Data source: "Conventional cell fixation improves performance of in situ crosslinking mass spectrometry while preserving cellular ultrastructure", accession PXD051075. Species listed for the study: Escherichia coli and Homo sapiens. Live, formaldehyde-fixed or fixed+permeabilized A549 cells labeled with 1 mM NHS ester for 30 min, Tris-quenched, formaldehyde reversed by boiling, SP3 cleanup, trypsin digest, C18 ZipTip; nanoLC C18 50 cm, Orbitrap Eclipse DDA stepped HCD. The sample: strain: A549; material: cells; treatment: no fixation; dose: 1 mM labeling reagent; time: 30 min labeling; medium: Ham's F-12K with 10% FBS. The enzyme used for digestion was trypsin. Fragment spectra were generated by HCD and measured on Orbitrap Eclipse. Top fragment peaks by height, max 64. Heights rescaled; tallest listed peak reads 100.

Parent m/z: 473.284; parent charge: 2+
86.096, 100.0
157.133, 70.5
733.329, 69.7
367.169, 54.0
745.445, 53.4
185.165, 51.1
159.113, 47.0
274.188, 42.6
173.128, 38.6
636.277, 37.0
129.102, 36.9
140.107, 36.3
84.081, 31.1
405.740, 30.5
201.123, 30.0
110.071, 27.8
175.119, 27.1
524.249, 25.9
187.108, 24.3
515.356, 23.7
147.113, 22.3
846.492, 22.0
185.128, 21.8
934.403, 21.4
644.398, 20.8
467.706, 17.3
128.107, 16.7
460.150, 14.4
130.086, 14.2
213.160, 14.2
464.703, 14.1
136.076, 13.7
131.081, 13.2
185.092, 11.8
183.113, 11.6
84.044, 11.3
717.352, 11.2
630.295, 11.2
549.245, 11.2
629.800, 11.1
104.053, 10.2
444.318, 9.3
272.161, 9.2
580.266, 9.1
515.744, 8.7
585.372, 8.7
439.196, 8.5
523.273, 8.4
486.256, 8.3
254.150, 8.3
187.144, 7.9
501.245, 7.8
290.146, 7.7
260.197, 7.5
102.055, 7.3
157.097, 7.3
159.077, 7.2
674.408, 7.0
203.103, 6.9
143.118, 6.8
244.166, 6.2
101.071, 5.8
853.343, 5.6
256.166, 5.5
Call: VTTEAK(prop)LK, 0.90
Intensity explained: 33% | Cleavages seen: 7 of 7 | Protein match: Myosin-9 (MYH9, P35579) | Residues: 967-974 | Taxon: Homo sapiens
Fragment ions:
mz,ion
84.044,imm E-H2O
84.081,imm K-NH3
86.096,imm L/I
102.055,imm E
129.102,y1-H2O+
130.086,y1-NH3+
147.113,y1+
173.128,a2+
183.113,b2-H2O+
201.123,b2+
260.197,y2+
444.318,y3+
486.256,internal TEAK(prop)
515.356,y4+
644.398,y5+
745.445,y6+
846.492,y7+